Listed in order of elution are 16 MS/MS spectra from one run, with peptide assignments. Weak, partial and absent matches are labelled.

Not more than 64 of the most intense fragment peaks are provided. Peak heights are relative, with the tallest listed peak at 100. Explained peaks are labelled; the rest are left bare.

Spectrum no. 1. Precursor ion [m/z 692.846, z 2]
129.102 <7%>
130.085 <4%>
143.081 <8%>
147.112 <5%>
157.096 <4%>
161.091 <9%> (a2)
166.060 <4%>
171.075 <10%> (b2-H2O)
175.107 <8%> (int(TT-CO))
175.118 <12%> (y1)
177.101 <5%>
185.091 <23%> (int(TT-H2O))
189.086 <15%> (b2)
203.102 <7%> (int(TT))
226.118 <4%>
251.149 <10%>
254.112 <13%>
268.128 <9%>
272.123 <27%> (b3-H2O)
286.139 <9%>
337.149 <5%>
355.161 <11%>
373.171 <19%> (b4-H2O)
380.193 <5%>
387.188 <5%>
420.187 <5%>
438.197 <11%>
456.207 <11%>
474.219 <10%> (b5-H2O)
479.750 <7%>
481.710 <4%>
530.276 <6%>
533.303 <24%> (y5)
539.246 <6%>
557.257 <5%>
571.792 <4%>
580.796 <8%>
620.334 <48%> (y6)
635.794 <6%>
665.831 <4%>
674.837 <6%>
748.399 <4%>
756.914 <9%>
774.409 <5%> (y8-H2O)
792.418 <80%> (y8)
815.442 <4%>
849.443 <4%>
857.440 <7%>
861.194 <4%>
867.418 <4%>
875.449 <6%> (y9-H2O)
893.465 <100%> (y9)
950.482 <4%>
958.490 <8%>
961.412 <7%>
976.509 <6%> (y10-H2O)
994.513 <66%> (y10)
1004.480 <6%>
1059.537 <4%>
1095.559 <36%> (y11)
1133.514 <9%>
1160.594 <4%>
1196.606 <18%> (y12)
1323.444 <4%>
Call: STTTTTTASGTTVR
Confidence in the match: 99%
Mods: none | Elemental formula: C54H97N17O25 | Monoisotopic mass: 1383.6842 Da | Matched intensity: 66% | Neutral mass: 1383.677 Da

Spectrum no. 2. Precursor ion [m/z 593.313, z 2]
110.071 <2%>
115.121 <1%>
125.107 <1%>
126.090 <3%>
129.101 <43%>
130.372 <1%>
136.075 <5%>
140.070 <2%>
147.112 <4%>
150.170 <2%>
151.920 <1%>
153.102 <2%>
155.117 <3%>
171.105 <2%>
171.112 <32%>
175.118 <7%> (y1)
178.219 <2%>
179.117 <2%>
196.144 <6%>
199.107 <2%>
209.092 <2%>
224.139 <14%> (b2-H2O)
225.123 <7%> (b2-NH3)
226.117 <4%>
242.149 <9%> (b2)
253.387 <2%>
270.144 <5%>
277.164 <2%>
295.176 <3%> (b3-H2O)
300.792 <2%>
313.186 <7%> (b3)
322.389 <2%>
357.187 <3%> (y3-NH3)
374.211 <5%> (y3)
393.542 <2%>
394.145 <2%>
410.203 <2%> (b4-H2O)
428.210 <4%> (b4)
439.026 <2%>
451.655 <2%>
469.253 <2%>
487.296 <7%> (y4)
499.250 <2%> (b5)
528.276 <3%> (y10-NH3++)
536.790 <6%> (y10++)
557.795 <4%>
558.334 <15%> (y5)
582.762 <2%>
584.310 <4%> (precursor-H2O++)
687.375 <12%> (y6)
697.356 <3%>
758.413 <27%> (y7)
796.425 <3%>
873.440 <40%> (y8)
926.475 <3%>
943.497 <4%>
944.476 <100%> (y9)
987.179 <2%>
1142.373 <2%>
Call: (ac)-AKADAEALQAR
Confidence in the match: 85%
Not ruled out: something else, 15%
Mods: acetylation on the N-terminus | Elemental formula: C49H84N16O18 | Monoisotopic mass: 1184.6150 Da | Matched intensity: 62% | Neutral mass: 1184.611 Da

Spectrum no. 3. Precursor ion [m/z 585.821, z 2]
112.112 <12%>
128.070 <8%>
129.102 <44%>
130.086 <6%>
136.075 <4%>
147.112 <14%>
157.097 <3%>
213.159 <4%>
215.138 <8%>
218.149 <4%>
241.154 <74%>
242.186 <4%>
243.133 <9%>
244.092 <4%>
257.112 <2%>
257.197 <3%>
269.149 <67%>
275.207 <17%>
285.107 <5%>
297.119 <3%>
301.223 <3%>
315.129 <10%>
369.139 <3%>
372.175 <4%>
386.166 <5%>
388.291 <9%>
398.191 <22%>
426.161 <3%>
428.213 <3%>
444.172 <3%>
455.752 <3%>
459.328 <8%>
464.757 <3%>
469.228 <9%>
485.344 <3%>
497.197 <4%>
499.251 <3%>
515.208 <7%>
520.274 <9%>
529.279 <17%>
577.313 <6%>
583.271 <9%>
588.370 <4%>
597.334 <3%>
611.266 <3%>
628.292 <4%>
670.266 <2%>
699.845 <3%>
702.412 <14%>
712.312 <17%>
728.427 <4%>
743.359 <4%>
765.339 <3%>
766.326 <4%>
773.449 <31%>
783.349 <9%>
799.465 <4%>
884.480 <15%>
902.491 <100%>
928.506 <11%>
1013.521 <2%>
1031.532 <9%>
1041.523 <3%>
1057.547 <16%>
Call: no confident match
Neutral mass: 1169.627 Da

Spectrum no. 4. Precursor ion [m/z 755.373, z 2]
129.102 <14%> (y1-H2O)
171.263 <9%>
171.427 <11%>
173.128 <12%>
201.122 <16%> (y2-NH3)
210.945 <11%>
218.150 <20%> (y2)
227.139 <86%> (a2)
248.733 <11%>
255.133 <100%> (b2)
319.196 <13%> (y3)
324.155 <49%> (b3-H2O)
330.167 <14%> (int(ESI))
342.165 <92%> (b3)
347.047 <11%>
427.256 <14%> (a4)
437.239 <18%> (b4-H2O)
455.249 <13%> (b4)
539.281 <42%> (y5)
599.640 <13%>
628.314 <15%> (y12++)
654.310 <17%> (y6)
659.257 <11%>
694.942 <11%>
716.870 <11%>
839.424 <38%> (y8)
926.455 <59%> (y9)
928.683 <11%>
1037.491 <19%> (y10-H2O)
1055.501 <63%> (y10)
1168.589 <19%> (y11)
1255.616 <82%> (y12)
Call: (+26)-VESIESGKDGYTAK
Confidence in the match: 90%
Mods: an acetaldehyde adduct on the N-terminus | Monoisotopic mass: 1508.7359 Da | Matched intensity: 87% | Neutral mass: 1508.731 Da

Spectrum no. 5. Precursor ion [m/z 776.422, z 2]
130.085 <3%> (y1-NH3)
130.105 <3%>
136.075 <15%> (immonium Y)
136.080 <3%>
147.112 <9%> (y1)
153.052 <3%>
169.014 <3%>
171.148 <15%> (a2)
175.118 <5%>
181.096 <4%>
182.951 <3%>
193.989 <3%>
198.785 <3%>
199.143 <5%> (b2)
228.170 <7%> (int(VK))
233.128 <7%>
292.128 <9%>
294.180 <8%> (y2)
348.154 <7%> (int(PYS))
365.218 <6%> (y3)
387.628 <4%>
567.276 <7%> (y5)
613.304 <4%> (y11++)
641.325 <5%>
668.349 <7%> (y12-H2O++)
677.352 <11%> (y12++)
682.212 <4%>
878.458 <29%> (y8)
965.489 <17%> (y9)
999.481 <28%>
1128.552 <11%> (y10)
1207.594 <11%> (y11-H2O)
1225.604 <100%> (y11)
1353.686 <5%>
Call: VVKPYSPTISDAFK
Confidence in the match: 99%
Mods: none | Elemental formula: C73H114N16O21 | Monoisotopic mass: 1550.8344 Da | Matched intensity: 75% | Neutral mass: 1550.829 Da

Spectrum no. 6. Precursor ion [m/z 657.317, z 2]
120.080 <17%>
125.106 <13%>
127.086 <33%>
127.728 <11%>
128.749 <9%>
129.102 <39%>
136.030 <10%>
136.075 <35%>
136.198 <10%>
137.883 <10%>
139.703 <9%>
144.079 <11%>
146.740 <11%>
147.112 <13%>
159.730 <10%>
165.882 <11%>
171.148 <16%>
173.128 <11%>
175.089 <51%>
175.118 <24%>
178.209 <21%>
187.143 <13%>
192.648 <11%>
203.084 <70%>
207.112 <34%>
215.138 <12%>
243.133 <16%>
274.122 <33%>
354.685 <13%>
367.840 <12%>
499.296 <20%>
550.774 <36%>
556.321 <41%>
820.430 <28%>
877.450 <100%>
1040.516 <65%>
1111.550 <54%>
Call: no confident match
Neutral mass: 1312.619 Da

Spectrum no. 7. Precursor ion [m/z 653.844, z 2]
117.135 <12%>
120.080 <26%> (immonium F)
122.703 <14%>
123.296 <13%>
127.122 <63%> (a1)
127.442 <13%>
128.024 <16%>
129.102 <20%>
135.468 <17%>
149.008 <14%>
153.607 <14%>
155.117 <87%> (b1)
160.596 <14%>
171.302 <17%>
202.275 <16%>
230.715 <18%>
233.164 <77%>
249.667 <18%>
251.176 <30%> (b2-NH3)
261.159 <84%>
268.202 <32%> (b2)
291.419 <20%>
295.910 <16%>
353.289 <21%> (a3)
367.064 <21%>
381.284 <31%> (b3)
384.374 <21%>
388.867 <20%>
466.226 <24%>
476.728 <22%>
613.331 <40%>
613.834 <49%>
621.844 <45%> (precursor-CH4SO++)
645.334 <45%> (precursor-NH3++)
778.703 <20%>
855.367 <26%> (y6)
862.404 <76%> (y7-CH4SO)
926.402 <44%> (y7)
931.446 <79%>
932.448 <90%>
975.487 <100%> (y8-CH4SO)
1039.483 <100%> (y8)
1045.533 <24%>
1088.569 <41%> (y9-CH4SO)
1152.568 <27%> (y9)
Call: (+26)-KLIAFEM(ox)QER
Confidence in the match: 40%
Not ruled out: something else, 60%
Neutral mass: 1305.673 Da

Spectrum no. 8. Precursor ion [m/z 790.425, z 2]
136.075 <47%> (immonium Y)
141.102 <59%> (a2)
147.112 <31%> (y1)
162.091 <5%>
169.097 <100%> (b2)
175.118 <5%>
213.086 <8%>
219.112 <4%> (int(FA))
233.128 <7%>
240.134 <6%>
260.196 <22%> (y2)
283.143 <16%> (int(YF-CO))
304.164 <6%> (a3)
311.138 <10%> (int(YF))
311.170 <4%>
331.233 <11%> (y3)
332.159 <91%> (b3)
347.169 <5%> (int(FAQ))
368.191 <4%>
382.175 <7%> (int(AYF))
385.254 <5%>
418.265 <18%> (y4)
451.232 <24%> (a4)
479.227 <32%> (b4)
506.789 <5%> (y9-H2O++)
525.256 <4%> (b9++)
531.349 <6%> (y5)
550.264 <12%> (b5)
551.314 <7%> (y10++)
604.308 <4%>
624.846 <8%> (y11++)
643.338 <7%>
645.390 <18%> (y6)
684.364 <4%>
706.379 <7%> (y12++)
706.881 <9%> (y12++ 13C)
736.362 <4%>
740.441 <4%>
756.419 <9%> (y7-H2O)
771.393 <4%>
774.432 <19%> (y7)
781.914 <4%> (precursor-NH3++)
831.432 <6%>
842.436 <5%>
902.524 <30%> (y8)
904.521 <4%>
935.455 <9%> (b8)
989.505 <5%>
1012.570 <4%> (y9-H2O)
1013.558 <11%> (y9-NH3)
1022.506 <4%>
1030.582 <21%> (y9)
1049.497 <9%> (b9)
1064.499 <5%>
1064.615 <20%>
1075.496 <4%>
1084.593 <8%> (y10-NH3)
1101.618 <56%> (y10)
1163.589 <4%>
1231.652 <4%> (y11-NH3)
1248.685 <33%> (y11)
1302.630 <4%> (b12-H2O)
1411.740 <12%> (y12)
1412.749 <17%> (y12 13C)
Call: (+26)-AAYFAQKENLSALK
Confidence in the match: 90%
Mods: an acetaldehyde adduct on the N-terminus | Monoisotopic mass: 1578.8406 Da | Matched intensity: 86% | Neutral mass: 1578.835 Da

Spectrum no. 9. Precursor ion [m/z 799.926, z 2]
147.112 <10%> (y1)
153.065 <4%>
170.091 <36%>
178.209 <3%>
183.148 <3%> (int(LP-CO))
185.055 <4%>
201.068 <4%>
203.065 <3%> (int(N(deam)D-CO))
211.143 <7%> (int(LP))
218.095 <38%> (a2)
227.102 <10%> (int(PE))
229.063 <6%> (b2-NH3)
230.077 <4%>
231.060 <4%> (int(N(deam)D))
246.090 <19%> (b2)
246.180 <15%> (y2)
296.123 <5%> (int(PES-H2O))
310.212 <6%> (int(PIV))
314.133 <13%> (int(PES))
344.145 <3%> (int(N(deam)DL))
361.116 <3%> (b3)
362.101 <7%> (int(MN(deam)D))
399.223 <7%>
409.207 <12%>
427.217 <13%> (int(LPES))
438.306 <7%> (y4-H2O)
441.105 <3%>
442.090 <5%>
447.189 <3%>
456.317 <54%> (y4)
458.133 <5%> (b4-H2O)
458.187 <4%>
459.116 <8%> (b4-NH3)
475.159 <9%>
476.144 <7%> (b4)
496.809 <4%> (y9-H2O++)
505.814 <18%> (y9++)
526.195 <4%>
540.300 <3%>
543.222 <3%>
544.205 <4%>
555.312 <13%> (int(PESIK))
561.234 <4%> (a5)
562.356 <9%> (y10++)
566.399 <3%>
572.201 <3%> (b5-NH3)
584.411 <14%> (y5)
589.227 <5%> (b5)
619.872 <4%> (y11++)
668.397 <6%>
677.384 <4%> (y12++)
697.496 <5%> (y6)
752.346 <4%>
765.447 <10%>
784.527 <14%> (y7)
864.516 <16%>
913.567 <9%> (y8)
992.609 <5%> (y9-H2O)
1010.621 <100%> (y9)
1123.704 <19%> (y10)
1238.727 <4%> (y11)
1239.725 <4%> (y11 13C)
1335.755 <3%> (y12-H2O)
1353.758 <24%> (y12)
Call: NMN(deam)DLPESIKPIVK
Confidence in the match: 99%
Mods: deamidation on N3 | Elemental formula: C70H119N17O23S | Monoisotopic mass: 1597.8385 Da | Matched intensity: 77% | Neutral mass: 1597.837 Da

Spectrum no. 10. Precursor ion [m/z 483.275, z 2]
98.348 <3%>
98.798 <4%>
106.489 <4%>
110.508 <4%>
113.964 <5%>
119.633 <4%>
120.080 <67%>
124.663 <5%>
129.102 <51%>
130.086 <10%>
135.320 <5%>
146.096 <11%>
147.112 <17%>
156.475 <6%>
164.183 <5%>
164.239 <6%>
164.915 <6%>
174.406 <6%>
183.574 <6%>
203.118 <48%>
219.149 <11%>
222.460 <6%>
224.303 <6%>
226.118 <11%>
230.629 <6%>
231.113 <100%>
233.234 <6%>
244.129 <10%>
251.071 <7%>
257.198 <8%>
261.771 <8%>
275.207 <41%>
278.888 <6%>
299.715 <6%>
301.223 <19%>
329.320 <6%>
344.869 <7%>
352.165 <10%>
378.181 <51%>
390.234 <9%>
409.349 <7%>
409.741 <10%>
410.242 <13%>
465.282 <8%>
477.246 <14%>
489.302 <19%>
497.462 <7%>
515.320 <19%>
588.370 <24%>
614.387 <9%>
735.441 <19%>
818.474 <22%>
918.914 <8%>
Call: unknown
Neutral mass: 964.535 Da

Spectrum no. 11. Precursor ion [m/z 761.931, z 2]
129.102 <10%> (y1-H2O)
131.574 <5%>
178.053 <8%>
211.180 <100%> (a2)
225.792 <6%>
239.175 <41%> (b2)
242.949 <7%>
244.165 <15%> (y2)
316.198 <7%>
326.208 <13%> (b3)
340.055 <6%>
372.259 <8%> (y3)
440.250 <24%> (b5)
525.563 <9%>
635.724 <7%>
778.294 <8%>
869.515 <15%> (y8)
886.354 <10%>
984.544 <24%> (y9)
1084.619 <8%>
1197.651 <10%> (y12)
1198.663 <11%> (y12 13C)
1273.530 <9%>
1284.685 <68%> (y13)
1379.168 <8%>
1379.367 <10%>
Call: (+26)-VLSGGVDANALQKPK
Confidence in the match: 80%
Not ruled out: something else, 20%
Neutral mass: 1521.847 Da

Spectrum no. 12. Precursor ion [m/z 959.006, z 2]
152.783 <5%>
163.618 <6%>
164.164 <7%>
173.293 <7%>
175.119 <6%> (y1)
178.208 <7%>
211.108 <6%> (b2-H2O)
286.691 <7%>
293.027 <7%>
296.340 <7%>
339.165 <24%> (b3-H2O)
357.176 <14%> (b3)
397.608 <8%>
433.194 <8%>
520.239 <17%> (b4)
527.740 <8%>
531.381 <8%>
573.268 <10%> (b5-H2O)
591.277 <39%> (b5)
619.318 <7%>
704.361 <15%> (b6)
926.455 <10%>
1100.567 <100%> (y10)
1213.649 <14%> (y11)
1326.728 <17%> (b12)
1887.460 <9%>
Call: (ac)-VSQYALLPQGKVEATDR
Confidence in the match: 40%
Not ruled out: something else, 60%
Neutral mass: 1915.997 Da

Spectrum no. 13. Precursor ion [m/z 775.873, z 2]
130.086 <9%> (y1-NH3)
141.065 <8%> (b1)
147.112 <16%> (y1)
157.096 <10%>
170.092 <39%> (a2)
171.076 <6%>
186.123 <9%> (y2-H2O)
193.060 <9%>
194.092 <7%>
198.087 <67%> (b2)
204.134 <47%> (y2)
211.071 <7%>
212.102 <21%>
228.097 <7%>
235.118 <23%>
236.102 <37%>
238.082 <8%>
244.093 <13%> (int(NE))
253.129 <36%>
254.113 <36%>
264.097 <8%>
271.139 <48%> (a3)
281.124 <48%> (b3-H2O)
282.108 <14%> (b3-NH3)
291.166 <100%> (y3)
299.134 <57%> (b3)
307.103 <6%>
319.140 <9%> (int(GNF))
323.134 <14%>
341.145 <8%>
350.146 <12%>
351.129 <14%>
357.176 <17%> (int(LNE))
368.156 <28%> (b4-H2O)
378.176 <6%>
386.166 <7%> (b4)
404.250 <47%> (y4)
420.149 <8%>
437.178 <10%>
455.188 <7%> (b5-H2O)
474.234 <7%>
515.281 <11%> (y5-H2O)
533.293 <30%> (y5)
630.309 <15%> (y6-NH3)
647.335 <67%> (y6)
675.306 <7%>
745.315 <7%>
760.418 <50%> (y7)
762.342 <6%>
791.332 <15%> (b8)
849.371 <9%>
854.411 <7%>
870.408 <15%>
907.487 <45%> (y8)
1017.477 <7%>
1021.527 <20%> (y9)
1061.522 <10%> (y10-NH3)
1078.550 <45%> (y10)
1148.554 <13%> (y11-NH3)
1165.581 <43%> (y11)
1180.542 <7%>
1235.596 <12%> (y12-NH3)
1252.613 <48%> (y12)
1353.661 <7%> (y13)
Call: (+26)-NGTSSGNFLNELSGK
Confidence in the match: 90%
Mods: an acetaldehyde adduct on the N-terminus | Monoisotopic mass: 1549.7372 Da | Matched intensity: 74% | Neutral mass: 1549.731 Da

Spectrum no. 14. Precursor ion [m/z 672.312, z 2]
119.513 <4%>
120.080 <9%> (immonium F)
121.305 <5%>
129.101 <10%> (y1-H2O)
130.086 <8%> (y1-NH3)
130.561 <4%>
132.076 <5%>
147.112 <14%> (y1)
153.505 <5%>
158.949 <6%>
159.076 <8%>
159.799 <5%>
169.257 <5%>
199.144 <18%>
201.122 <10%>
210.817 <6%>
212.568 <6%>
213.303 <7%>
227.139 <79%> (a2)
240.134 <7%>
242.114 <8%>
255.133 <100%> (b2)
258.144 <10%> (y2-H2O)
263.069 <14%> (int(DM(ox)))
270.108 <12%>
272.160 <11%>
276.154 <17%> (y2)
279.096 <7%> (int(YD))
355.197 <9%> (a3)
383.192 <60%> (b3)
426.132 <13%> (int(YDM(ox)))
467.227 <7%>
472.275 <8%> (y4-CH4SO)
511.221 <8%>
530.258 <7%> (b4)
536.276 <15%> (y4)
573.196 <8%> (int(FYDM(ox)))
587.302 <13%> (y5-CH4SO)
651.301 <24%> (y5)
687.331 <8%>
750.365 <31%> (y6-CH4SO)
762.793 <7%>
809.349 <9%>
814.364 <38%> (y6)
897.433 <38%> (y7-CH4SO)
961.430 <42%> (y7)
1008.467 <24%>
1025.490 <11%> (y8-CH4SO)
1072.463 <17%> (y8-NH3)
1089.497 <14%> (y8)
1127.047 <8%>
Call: (+26)-IDQFYDM(ox)IEK
Confidence in the match: 85%
Not ruled out: something else, 15%
Mods: an acetaldehyde adduct on the N-terminus and oxidation on M7 | Monoisotopic mass: 1342.6115 Da | Matched intensity: 75% | Neutral mass: 1342.609 Da

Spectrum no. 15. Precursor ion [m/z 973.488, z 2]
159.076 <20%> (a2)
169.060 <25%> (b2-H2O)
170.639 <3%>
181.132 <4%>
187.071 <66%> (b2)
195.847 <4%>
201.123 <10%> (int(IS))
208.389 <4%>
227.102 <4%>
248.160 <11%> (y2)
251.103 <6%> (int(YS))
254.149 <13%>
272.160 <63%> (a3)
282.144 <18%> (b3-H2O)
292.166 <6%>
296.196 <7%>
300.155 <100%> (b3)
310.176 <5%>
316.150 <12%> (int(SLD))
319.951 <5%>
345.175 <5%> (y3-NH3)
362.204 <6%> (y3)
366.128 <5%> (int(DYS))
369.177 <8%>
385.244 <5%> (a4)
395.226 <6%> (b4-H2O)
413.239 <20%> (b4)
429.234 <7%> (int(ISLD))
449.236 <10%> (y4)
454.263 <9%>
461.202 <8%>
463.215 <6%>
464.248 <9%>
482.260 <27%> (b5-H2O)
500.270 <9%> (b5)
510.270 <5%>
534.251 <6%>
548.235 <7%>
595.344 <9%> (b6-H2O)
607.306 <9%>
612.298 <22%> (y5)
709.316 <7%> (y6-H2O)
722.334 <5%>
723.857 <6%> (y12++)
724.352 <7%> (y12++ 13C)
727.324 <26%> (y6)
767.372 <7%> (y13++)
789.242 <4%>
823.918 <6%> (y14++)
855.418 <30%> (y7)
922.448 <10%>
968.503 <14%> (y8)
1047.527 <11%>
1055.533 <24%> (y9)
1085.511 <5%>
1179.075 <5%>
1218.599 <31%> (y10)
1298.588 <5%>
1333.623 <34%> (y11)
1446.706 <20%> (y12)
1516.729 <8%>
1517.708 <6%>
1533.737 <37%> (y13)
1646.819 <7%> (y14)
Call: (ac)-SGLISLDYSIKDYSNTK
Confidence in the match: 85%
Not ruled out: something else, 15%
Mods: acetylation on the N-terminus | Elemental formula: C86H136N20O31 | Monoisotopic mass: 1944.9680 Da | Matched intensity: 80% | Neutral mass: 1944.961 Da

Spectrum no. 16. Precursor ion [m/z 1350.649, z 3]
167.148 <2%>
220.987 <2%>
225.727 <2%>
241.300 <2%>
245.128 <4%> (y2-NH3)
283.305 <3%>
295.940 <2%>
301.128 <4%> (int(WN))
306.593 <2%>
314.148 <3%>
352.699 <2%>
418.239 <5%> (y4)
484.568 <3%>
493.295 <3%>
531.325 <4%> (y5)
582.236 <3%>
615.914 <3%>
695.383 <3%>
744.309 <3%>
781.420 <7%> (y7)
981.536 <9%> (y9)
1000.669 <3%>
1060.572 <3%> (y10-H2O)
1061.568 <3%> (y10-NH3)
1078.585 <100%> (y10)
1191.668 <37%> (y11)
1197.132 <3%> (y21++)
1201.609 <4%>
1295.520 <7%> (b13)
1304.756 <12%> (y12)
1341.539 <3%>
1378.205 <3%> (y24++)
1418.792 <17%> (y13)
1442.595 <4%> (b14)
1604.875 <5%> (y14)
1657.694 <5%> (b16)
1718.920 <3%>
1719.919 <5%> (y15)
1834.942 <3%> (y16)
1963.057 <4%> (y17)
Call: TSSGSGSGFFDQHFSQPFSVKDN(deam)WNILPSLSYIGVSR
Confidence in the match: 75%
Not ruled out: TSSGSGSGFFDQHFSQPFSVKDNWNILPSLSYIGVSR selected as M+1, 5%; something else, 20%
Neutral mass: 4048.925 Da

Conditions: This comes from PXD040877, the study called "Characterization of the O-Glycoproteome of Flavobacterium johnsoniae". The origin of the sample is Flavobacterium johnsoniae UW101. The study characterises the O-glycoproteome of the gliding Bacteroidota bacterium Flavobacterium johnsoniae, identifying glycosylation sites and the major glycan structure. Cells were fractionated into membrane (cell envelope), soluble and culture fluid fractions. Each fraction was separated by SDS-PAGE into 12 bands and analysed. Experimental condition: strain: UW101; extract: SDS-PAGE gel bands, trypsin digest. The proteins had been digested by trypsin. Acquired on Orbitrap Fusion Lumos.